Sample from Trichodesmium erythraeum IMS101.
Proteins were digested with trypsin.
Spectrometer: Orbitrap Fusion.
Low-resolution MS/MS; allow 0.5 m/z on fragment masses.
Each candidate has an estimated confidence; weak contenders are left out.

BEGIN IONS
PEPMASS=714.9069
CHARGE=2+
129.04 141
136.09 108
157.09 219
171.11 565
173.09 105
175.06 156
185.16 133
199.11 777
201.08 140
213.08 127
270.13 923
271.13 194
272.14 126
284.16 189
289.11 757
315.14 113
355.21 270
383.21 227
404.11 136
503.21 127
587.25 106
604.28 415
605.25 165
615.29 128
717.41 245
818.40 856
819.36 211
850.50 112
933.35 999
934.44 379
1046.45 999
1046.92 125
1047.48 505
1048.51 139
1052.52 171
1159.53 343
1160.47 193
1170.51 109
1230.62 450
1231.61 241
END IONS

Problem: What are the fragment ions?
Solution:
- y1, 175.06
- y2, 289.11
- y3, 404.11
- y4, 503.21
- y5, 604.28
- y6, 717.41
- y7, 818.40
- y8, 933.35
- y9, 1046.45
- y10, 1159.53
- y11, 1230.62
- b2, 199.11
- b3, 270.13
- b4, 383.21
- y1-H2O, 157.09
- y5-NH3, 587.25
- a2, 171.11
- a4, 355.21
- y5+i, 605.25
- y7+i, 819.36
- y8+i, 934.44
- y10+i, 1160.47
- y11+i, 1231.61

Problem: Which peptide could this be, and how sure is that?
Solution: VVAIIDTITVDNR (0.99)

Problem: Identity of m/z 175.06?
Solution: The identity of the m/z 175.06 peak is y1: the last residue (R), charge 1+.

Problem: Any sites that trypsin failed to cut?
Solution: Count: 0.